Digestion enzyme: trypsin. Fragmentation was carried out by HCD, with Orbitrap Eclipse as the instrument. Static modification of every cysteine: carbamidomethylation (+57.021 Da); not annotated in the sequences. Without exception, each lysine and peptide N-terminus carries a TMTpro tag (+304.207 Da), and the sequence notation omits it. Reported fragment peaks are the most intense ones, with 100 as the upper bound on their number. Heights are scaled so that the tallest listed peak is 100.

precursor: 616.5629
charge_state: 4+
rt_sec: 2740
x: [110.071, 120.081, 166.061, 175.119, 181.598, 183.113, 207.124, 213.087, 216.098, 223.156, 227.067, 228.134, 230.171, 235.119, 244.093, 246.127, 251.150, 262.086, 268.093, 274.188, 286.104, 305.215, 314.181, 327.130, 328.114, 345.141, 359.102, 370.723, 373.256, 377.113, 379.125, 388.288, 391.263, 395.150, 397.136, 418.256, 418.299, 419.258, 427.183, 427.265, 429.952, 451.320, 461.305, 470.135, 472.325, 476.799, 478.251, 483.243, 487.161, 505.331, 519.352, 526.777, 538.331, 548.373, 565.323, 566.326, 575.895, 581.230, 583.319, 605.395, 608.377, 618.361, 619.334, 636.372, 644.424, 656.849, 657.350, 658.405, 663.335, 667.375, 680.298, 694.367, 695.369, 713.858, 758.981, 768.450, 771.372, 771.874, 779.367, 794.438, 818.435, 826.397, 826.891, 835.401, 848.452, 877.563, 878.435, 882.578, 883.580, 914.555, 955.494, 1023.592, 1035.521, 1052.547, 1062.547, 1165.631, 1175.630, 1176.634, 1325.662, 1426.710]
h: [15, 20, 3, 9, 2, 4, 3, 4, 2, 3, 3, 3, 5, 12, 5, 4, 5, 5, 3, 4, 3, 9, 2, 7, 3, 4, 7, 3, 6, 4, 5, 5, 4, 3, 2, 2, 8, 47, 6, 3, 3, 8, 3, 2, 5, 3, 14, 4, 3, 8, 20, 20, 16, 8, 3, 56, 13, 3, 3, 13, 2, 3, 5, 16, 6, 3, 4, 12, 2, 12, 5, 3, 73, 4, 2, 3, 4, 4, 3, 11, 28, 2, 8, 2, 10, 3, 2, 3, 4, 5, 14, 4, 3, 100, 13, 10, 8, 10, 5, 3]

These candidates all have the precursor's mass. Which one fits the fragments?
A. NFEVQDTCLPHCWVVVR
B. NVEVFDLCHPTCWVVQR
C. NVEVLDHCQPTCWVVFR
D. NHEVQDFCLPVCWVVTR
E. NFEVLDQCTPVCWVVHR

A

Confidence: 99%
Peak identities: 175.119 (y1 +R) | 274.188 (y2 +V) | 373.256 (y3 +V) | 472.325 (y4 +V) | 658.405 (y5 +W) | 818.435 (y6 +C) | 955.494 (y7 +H) | 478.251 (y7 2+) | 1052.547 (y8 +P) | 526.777 (y8 2+) | 1165.631 (y9 +L) | 583.319 (y9 2+) | 1325.662 (y10 +C) | 663.335 (y10 2+) | 1426.710 (y11 +T) | 713.858 (y11 2+) | 771.372 (y12 2+ +D) | 835.401 (y13 2+ +Q) | 419.258 (b1 +N) | 566.326 (b2 +F) | 695.369 (b3 +E) | 794.438 (b4 +V) | 1035.521 (y8-NH3) | 826.397 (y13-H2O 2+) | 826.891 (y13-NH3 2+) | 391.263 (a1) | 538.331 (a2) | 667.375 (a3) | 207.124 (internal PH-CO) | 216.098 (internal QD-CO) | 228.134 (internal VQ) | 235.119 (internal PH) | 244.093 (internal QD) | 262.086 (internal TC) | 327.130 (internal QDT-H2O) | 345.141 (internal QDT) | 359.102 (internal DTC-H2O) | 377.113 (internal DTC) | 395.150 (internal PHC) | 581.230 (internal PHCW) | 680.298 (internal PHCWV) | 779.367 (internal PHCWVV) | 110.071 (immonium H) | 120.081 (immonium F) | 305.215 (tag ion) | 771.874 (y12 2+ isotope)